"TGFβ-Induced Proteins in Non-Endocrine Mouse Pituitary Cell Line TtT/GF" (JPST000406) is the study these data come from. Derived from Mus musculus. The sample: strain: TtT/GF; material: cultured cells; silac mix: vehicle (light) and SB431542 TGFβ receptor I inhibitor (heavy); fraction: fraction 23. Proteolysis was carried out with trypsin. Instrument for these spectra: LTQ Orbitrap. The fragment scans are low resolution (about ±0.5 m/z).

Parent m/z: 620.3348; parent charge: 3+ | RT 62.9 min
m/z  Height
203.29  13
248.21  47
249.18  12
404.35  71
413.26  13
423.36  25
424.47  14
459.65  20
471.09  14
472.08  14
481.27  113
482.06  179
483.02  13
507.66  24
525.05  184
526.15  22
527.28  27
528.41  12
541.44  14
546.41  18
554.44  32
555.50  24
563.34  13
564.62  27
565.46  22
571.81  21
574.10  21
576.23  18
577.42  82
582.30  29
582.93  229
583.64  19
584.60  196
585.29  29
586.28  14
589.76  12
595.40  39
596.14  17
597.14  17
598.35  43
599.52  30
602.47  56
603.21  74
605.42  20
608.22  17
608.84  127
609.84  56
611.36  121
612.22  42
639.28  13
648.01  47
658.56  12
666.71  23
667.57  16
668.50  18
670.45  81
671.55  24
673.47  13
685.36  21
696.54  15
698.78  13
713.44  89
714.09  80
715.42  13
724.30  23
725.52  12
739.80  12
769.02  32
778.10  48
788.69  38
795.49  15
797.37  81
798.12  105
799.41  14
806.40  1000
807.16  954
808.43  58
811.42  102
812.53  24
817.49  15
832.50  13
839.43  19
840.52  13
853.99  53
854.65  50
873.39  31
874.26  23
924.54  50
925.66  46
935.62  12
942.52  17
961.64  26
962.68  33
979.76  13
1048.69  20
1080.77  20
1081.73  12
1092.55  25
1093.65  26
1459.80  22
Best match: HSEASVLTVAGLADLFTK (confidence 0.75)
Matched peaks:
248.21,y2
605.42,y5-18
611.36,b6
612.22,b6 iso1
797.37,a8 or b16-18^2
806.40,b16^2
924.54,b9